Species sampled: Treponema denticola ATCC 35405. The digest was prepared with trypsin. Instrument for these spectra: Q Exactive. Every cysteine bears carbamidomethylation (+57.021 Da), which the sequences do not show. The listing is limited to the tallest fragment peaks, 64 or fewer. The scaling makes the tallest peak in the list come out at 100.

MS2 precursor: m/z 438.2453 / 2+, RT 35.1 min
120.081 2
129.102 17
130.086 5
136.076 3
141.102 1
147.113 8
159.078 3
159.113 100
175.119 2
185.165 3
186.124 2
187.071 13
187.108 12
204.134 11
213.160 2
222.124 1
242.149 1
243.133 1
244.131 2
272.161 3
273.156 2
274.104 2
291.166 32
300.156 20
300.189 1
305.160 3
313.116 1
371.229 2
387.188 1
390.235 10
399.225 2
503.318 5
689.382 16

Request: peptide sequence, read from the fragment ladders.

The precursor m/z of 438.2453 at charge 2+ translates to a neutral mass of 874.476 Da.

y series, read from the C-terminus, beginning at water plus a proton (19.018):
y1 147.113: +128.095 = K
y2 204.134: +57.021 = G
y3 291.166: +87.032 = S
y4 390.235: +99.069 = V
y5 503.318: +113.083 = L/I
y 689.382: +186.064 = a gap that could be W, or A + D, or E + G
From the last y ion up to MH+: 186.10 = a gap that could be S + V

b series | from N-terminus | start H+ (1.007):
b2 187.108: +186.101 = a gap that could be S + V
b3 244.131: +57.023 = G

Between the cleavages of b 244.131 and y 503.318, by the precursor mass: 129.04 = E

That gives <186.101>GELVSGK; these steps do not settle the rest. L stands for leucine or isoleucine, which have the same mass.

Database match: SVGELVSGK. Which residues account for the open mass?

Gap 186.101 -> SV (186.100)
Whole peptide: calculated 874.476 Da, measured 874.476.

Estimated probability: 99%
Interpreted peaks: 147.113 y_1, 204.134 y_2, 291.166 y_3, 390.235 y_4, 503.318 y_5, 689.382 y_7, 187.108 b_2, 244.131 b_3, 129.102 y_1-H2O, 130.086 y_1-NH3, 186.124 y_2-H2O, 273.156 y_3-H2O, 159.113 a_2, 159.078 internal GE-CO, 185.165 internal LV-CO, 187.071 internal GE, 213.160 internal LV, 243.133 internal EL, 300.156 internal GEL, 300.189 internal LVS, 399.225 internal VGEL